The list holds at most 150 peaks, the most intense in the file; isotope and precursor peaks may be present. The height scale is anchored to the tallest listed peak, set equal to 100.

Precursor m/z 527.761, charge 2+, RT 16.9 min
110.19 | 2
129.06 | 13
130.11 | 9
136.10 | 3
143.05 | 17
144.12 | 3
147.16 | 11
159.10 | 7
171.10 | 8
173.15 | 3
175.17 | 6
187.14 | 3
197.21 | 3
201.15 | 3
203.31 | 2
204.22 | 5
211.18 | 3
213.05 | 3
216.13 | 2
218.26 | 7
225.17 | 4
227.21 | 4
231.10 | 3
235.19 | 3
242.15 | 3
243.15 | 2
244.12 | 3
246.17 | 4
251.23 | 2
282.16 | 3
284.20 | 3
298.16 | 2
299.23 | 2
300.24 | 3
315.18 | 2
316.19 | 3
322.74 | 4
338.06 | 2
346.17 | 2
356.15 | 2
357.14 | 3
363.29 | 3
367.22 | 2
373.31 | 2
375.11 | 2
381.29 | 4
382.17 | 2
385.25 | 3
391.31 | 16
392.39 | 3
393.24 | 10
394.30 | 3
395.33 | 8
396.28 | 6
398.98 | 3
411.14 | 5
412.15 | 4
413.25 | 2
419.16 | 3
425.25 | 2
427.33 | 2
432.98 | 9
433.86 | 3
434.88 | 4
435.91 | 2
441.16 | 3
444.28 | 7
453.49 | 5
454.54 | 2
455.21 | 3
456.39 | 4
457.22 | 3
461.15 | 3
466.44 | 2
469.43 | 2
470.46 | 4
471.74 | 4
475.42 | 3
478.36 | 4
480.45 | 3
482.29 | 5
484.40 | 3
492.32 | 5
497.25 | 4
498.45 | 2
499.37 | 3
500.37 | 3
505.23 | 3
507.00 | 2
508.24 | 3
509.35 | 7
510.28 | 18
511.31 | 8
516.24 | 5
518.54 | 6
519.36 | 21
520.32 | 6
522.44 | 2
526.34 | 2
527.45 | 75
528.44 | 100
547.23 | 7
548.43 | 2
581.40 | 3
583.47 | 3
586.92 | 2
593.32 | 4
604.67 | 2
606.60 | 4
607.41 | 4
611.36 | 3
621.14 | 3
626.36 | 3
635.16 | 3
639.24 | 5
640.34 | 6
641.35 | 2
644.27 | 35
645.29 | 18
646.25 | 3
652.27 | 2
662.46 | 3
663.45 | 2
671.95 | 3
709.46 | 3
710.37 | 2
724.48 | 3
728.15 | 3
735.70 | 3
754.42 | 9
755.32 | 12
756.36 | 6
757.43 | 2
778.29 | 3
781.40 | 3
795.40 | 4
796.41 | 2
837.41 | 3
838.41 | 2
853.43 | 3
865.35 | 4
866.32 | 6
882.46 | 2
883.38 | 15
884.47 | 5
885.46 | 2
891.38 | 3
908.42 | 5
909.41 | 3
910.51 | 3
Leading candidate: WSHPPSCIK (0.99)
Modified residues: none
Chemical formula: C48H71N13O12S
Calculated monoisotopic mass: 1053.5066 Da
Share of listed intensity explained: 16%
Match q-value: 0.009
Neutral mass: 1053.507 Da
Peak assignments: 147.16 -> y(1)+, 363.29 -> y(3)+, 547.23 -> y(5)+, 644.27 -> y(6)+, 781.40 -> y(7)+, 391.31 -> y(7)++, 411.14 -> b(3)+, 508.24 -> b(4)+, 795.40 -> b(7)+, 908.42 -> b(8)+, 129.06 -> y(1)-H2O+, 242.15 -> y(2)-H2O+, 346.17 -> y(3)-NH3+, 246.17 -> a(2)+, 548.43 -> y(5)+ iso1, 645.29 -> y(6)+ iso1, 796.41 -> b(7)+ iso1, 909.41 -> b(8)+ iso1

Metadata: The sample was sourced from Homo sapiens. Recorded for this sample: material: cerebrospinal fluid. Digested with trypsin. Fragmentation: HCD; instrument: Orbitrap Fusion Lumos. Fragment tolerance: 0.5 m/z.